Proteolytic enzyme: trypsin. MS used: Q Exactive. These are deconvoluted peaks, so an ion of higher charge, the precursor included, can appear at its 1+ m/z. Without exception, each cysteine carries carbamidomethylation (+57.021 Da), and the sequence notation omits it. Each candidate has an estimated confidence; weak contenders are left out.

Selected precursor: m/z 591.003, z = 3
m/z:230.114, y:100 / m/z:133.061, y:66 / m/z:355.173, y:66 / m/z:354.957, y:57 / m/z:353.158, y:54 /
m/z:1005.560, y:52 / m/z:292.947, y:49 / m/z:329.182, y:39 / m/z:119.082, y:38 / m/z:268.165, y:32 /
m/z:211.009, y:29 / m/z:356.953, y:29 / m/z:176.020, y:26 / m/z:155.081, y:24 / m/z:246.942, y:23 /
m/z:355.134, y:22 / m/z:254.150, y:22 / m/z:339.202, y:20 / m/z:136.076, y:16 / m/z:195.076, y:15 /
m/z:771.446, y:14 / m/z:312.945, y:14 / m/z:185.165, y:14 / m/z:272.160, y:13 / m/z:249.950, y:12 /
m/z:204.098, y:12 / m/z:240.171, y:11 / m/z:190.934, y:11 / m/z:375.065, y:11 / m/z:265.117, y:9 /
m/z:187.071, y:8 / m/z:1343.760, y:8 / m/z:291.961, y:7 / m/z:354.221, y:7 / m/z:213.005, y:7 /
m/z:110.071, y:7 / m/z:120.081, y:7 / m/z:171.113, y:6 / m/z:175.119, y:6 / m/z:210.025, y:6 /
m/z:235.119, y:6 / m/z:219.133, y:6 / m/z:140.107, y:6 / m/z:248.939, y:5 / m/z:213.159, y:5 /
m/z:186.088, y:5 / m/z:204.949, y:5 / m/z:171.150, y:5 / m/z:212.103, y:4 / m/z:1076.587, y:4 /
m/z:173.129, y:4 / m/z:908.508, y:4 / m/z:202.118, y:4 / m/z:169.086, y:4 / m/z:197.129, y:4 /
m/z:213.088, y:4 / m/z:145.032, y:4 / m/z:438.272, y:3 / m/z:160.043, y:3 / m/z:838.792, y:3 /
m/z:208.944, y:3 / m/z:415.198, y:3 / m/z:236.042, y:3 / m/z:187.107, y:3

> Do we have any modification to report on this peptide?
Nope.

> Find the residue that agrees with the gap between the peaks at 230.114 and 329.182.
The observed gap, 99.068, agrees with the residue mass of valine (V), 99.068.

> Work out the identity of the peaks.
* 175.119 = y1+ +R
* 771.446 = y7+
* 908.508 = y8+ +H
* 1005.560 = y9+ +P
* 1076.587 = y10+ +A
* 1343.760 = y13+ +PGI
* 230.114 = b2+ +TQ
* 329.182 = b3+ +V
* 212.103 = b2-H2O+
* 213.088 = b2-NH3+
* 202.118 = a2+
* 254.150 = internal-VPG
* 268.165 = internal-PGI
* 339.202 = internal-PGIA
* 110.071 = immonium H

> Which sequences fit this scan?
TQVVPGIAPHGGQLIQR
Reliability: near certain, 99%

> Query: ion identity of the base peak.
m/z 230.114 is labelled b2+, which refers to the first 2 residues (TQ), charge 1+.